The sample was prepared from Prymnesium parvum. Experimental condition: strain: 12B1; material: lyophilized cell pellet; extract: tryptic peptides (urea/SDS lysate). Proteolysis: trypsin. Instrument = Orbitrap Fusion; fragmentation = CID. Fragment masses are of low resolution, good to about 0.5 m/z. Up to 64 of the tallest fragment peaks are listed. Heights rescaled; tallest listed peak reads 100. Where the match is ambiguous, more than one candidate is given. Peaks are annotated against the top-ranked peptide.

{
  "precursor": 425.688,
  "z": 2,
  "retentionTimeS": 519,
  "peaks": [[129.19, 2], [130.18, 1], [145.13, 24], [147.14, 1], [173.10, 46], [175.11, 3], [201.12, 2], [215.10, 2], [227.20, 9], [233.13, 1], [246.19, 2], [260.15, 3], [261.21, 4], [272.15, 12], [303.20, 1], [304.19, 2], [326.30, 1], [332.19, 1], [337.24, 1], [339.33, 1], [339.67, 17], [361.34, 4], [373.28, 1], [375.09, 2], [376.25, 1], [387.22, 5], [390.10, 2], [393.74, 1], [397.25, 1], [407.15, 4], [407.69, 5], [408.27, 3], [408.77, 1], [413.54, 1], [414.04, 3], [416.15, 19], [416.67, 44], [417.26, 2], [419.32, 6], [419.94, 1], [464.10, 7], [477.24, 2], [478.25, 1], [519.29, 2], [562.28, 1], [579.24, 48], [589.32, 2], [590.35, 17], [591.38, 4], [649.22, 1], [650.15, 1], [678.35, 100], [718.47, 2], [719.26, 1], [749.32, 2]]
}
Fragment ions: 678.35 [y5]; 579.24 [y4]; 173.10 [b2]; 416.67 [prec-H2O++]; 145.13 [a2]; 339.67 [y5++]; 272.15 [b3]; 464.10 [y3]; 387.22 [b4]; 175.11 [y1]; 375.09 [y6++]
Best match: TAVDC[Carbamidomethyl]ER (confidence 99%)
Chemical formula: C32H55N11O14S | Theoretical neutral mass: 849.3651 Da | Backbone bonds with an ion: 5 of 6 | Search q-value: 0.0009 | Residues the ladder does not order: C5-E6